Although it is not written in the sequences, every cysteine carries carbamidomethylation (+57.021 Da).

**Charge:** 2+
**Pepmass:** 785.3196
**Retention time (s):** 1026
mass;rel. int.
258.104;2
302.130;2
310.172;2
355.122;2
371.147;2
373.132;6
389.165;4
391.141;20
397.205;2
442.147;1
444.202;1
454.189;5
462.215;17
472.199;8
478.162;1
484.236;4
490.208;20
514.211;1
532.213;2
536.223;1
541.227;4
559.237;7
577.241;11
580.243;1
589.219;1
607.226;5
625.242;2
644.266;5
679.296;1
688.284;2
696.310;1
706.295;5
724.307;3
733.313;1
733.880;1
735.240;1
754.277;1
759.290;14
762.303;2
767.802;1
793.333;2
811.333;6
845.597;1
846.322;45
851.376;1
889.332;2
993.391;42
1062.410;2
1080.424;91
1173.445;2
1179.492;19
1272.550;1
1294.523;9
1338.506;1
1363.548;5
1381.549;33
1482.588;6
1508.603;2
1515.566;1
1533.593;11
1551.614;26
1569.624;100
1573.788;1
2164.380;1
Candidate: STSDVSFSDCSSYK - firm, 99%
Theoretical neutral mass: 1568.6301 Da | Mass error: -3.5 ppm | Share of listed intensity explained: 85% | Bonds covered: 12 of 13 | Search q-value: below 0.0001 | Protein match: Uncharacterized protein (PDIGIT_LOCUS11428, A0A9W4XRT3) | Neutral mass: 1568.625 Da | Stretches of unproven order: Y13-K14
Ions assigned:
prec: 1569.624
y9: 1080.424
y7: 846.322
y8: 993.391
y12: 1381.549
b5: 490.208
b4: 391.141
y10: 1179.492
a5: 462.215
y6: 759.290
b6: 577.241
y11: 1294.523
b5-H2O: 472.199
b6-H2O: 559.237
y13: 1482.588
b8: 811.333
b4-H2O: 373.132
y12-H2O: 1363.548
b7-H2O: 706.295
y5: 644.266
int. SDVS: 389.165
y4: 484.236
b7: 724.307
y9-H2O: 1062.410
y3: 397.205
y2: 310.172
b11: 1173.445
b8-H2O: 793.333
int. SDV: 302.130
b3-H2O: 258.104
a7: 696.310

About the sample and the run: The material is from Periconia digitata. Sample conditions: strain: Y3 (CNCM I-4278); material: mycelium. The peptides come from proteins digested with trypsin. What were the spectra measured on? timsTOF Pro.